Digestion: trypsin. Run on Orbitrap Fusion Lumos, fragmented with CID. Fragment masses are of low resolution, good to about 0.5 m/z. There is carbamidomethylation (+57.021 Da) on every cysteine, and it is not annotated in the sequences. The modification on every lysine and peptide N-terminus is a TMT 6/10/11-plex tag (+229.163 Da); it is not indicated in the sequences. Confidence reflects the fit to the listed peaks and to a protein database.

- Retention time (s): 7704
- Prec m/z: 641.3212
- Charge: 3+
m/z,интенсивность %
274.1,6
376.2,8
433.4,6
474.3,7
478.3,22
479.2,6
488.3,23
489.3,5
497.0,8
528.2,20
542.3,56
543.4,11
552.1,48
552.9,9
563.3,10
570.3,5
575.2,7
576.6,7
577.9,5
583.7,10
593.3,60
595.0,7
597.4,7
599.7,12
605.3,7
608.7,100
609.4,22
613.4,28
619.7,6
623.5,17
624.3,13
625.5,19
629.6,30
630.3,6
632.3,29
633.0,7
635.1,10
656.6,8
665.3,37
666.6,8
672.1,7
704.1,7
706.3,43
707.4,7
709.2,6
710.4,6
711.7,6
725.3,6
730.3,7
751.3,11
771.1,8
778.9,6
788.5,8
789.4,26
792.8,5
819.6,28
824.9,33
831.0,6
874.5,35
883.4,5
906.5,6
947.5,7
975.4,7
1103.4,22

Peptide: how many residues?
It has 14 residues.

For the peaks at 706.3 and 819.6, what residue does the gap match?
The difference is 113.3, which corresponds to leucine or isoleucine (L/I), residue mass 113.1.

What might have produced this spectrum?
ADEDEWQLLDGFVR (very high)

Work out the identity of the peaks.
274.1 (y2), 474.3 (y8^2+), 478.3 (y4), 479.2 (y4 iso1), 488.3 (b6^2+), 528.2 (b3-NH3), 552.1 (b7^2+), 593.3 (y5), 599.7 (b8-H2O^2+), 608.7 (b8^2+), 656.6 (b9-H2O^2+), 665.3 (b9^2+), 706.3 (y6), 707.4 (y6 iso1), 751.3 (b11^2+), 789.4 (b5), 819.6 (y7), 824.9 (b12^2+), 874.5 (b13^2+), 947.5 (y8), 975.4 (b6), 1103.4 (b7)

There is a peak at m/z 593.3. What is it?
mz=593.3; ion=y5; description=the last 5 residues (DGFVR), charge 1+

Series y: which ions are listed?
y2, y4, y5, y6, y7 and y8.

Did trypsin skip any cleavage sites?
None present.

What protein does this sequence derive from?
GATOR1 complex protein DEPDC5 (DEPDC5, O75140), residues 975 to 988.